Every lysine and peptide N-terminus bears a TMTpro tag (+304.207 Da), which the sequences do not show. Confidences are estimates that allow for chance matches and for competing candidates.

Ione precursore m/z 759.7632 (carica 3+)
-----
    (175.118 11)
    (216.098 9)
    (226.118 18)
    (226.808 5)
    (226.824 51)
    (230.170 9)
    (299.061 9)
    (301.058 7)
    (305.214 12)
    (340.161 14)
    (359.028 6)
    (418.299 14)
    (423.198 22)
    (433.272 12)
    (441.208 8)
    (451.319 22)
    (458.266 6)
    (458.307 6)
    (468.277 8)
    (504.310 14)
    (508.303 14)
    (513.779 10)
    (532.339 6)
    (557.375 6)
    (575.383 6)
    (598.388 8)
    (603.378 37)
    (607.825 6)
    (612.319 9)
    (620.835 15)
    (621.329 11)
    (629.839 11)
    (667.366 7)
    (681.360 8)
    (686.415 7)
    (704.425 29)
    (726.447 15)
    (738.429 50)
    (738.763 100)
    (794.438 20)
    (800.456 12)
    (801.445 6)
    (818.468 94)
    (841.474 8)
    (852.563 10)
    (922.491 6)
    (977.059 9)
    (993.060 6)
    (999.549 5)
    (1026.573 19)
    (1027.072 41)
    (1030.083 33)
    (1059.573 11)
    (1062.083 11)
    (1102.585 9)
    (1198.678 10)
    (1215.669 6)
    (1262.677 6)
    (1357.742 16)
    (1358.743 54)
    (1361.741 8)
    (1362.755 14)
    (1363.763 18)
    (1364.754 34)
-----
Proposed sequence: YKDSGSDM(+15.99)VLVGLLR
Confidence in the match: 0.90
Elemental formula: C88[13C]14H171N21[15N]4O30S
Calculated mass: 2276.2695 Da
Mass error: -0.8 ppm
Share of listed intensity explained: 22%
Cleavages seen: 6 of 14
Annotation:
mz,ion
175.118,y1+
305.214,cleaved tag
458.307,y4+
468.277,b1+
508.303,b3++
557.375,y5+
681.360,b7++
738.429,p-CH4SO+++
738.763,p-CH4SO+++ M+1
852.563,y8-CH4SO+
1198.678,y12-CH4SO+
1262.677,y12+
Apparently also in the isolation window: LNFDQFK/2 at m/z 760.44, with y1+ 451.319, b2+ 532.339, y2+ 598.388, y3+ 726.447, b4+ 794.438, y4+ 841.474, b5+ 922.491, y6+ 1102.585

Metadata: enzyme=trypsin. Acquisition instrument: Orbitrap Fusion Lumos.